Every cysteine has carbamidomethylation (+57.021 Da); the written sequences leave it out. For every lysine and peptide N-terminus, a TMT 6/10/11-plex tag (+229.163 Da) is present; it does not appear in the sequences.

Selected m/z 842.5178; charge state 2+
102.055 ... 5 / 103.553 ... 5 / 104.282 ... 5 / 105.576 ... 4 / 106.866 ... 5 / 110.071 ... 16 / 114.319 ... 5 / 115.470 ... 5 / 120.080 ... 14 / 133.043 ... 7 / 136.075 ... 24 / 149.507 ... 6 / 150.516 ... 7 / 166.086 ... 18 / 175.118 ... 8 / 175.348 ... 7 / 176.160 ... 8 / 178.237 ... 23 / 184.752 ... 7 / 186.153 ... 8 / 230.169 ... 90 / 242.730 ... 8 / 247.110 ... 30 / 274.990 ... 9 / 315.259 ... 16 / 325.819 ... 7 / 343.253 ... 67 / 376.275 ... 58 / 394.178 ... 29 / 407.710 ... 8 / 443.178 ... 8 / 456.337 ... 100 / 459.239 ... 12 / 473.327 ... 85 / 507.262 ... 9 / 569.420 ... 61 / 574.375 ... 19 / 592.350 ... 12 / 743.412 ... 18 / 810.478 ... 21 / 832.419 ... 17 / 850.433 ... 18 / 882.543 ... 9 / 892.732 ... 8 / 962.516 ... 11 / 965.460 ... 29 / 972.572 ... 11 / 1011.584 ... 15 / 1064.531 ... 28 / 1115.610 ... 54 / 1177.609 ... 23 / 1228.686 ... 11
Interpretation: LILPSEEVTPK
Reliability: almost certain
Modifications: only the fixed ones
Bond coverage: 8 of 10
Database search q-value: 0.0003
Protein: VWFA domain-containing protein (VWA8, A0ABI7Y807)
Residues: 1205-1215
Precursor neutral mass: 1683.021 Da
Order taken from the database: P4-E6
Fragment assignments:
y(1) 376.28
y(2) 473.33
y(3) 574.38
y(8) 1115.61
y(9) 1228.69
b(1) 343.25
b(2) 456.34
b(3) 569.42
b(6) 882.54
b(7) 1011.58
a(1) 315.26
int(PSEE) 443.18
imm(E) 102.06
tag ion 230.17

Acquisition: This sample is of Felis catus origin. Sample details: material: kidney cortex. The digestion used trypsin. The instrument was Orbitrap Fusion Lumos.